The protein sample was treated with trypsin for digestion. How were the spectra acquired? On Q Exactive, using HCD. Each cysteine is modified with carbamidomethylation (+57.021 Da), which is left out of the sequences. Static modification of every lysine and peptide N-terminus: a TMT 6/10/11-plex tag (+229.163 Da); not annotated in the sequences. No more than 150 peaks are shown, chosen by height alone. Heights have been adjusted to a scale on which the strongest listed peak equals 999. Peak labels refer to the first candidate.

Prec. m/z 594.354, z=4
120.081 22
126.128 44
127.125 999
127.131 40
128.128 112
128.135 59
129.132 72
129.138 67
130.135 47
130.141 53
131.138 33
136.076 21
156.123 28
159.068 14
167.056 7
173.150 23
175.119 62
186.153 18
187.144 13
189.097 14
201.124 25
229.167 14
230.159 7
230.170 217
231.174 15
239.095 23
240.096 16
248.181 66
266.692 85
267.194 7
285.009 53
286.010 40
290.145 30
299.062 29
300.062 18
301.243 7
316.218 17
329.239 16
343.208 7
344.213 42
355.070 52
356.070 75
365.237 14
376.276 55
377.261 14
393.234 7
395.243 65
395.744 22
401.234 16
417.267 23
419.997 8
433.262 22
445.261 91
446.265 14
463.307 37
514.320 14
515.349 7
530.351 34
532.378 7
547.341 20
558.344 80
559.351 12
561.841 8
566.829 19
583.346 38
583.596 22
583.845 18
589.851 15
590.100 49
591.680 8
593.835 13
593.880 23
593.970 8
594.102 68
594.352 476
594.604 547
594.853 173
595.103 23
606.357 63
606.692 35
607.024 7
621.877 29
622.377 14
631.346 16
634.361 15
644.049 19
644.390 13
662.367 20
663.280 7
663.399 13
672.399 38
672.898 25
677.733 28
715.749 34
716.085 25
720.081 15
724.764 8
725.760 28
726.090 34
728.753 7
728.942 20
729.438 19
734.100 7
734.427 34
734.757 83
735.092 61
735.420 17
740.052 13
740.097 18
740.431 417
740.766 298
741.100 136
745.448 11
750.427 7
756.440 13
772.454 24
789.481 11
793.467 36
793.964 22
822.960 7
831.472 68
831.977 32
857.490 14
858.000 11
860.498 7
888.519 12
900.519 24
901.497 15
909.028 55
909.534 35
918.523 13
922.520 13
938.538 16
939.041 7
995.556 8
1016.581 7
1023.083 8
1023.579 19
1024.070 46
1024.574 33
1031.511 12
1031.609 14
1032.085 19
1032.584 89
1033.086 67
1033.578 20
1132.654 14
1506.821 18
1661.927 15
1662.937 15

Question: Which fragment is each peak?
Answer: 126.13: reporter ion, 127.13: reporter ion, 127.13: reporter ion, 128.13: reporter ion, 128.14: reporter ion, 129.13: reporter ion, 129.14: reporter ion, 130.14: reporter ion, 130.14: reporter ion, 131.14: reporter ion, 175.12: y1+, 230.17: cleaved tag, 231.17: cleaved tag isotope, 266.69: y2++, 267.19: y2++ isotope, 316.22: a1+, 344.21: b1+, 395.24: y4++, 395.74: y4++ isotope, 417.27: a2+, 445.26: b2+, 446.27: b2+ isotope, 515.35: y2-NH3+, 530.35: a3+, 532.38: y2+, 558.34: b3+, 559.35: b3+ isotope, 566.83: y7++, 589.85: prec-H2O++++, 590.10: prec-NH3++++, 594.35: prec++++, 594.60: prec++++ isotope, 594.85: prec++++ 2nd isotope, 595.10: prec++++ 3rd isotope, 606.36: y11+++, 606.69: y11+++ isotope, 607.02: y11+++ 2nd isotope, 621.88: b7++, 622.38: b7++ isotope, 631.35: y8++, 644.05: y12+++, 663.40: b8-H2O++, 672.40: b8++, 672.90: b8++ isotope, 677.73: y13+++, 728.94: b9++, 729.44: b9++ isotope, 734.10: b13+++, 756.44: b5+, 772.45: y4-NH3+, 789.48: y4+, 793.47: b10++, 793.96: b10++ isotope, 857.49: b11++, 860.50: y10++, 900.52: y5-H2O+, 901.50: y5-NH3+, 909.03: y11++, 909.53: y11++ isotope, 918.52: y5+, 1031.61: y6+, 1132.65: y7+

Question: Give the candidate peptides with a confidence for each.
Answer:
* NTLPTKETIEQEKR - 99%

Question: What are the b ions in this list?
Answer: b1, b2, b3, b5, b7, b8, b9, b10, b11 and b13.

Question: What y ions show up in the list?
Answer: y1, y2, y4, y5, y6, y7, y8, y10, y11, y12 and y13.

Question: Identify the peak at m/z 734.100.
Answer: The signal at m/z 734.100 corresponds to b13+++, namely the first 13 residues (NTLPTKETIEQEK), charge 3+.